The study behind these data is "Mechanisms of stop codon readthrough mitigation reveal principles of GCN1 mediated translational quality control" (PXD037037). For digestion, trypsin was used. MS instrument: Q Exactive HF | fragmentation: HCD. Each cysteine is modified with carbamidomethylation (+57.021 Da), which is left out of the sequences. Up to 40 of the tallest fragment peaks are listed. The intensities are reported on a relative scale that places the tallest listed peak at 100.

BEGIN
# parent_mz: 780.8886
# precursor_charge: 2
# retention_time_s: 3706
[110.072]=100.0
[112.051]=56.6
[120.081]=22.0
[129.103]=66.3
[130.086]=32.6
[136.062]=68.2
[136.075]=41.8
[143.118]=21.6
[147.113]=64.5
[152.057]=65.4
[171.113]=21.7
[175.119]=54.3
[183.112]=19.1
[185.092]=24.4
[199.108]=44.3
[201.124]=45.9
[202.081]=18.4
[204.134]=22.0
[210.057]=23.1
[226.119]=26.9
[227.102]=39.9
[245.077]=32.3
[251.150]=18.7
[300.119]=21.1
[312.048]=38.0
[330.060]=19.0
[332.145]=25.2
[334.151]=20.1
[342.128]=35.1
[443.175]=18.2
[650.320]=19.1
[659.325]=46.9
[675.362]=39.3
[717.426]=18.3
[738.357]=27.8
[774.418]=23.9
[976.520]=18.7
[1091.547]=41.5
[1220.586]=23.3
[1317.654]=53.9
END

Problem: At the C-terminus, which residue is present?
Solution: R, arginine.

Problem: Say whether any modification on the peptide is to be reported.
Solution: None.

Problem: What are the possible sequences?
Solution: GSVPEDTTVTVHYR (0.99)

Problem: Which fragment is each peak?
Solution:
  175.119 y1
  675.362 y5
  774.418 y6
  976.520 y8
  1091.547 y9
  1220.586 y10
  1317.654 y11
  659.325 y11++
  650.320 y11-H2O++
  226.119 b3-H2O
  342.128 PED internal
  443.175 PEDT internal
  110.072 immonium H
  136.075 immonium Y

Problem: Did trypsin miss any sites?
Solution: Missed sites: 0.

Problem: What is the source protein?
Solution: Calx-beta domain-containing protein (ncx-1, G5EF08, Caenorhabditis elegans), residues 414 to 427.

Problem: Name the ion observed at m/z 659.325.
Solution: m/z 659.325 is assigned as y11++, that is, the last 11 residues (PEDTTVTVHYR), charge 2+.